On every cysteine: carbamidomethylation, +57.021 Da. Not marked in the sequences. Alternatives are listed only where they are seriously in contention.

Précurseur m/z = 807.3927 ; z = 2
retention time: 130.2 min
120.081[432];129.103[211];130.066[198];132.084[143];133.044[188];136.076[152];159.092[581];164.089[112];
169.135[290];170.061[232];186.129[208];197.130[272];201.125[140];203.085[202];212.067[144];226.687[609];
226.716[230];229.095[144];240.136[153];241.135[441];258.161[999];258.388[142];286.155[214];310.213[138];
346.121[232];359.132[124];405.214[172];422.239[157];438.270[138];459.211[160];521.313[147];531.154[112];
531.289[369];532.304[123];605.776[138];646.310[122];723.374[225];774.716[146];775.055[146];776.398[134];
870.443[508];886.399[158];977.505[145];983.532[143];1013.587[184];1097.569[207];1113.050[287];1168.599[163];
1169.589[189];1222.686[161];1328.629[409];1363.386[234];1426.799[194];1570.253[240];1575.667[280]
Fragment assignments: 422.239 y3, 521.313 y4, 723.374 y6, 870.443 y7, 983.532 y8, 1097.569 y9, 1168.599 y10, 1328.629 y11, 286.155 b2, 129.103 y1-H2O, 405.214 y3-NH3, 258.161 a2, 346.121 internal CAN, 120.081 immonium F, 133.044 immonium C(cam), 159.092 immonium W
Candidates, best first: {"WVCANLFSDVQFK": "confident"}
PTMs: only the fixed ones
Theoretical neutral mass: 1612.7708 Da
Precursor error: +0.0 ppm
Intensity explained: 39%
Bonds covered: 8 of 12
From protein: X-ray repair cross-complementing protein 6 (XRCC6, P12956)
Residues: 148-160
Taxon: Homo sapiens
Measured neutral mass: 1612.771 Da
Cleavage: one end was not made by the enzyme
Residues whose order the peaks leave open: W1-V2, S8-D9, Q11-K13

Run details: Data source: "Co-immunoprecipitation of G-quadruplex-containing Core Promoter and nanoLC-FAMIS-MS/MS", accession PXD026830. Sample source (organism): Homo sapiens. Sample details: strain: HEK293T; material: nuclear extract; extract: pull-down with biotinylated G4-containing core promoter DNA; treatment: vehicle (DMSO). Proteolysis was carried out with trypsin. Spectra were recorded on Orbitrap Exploris 480 using HCD fragmentation.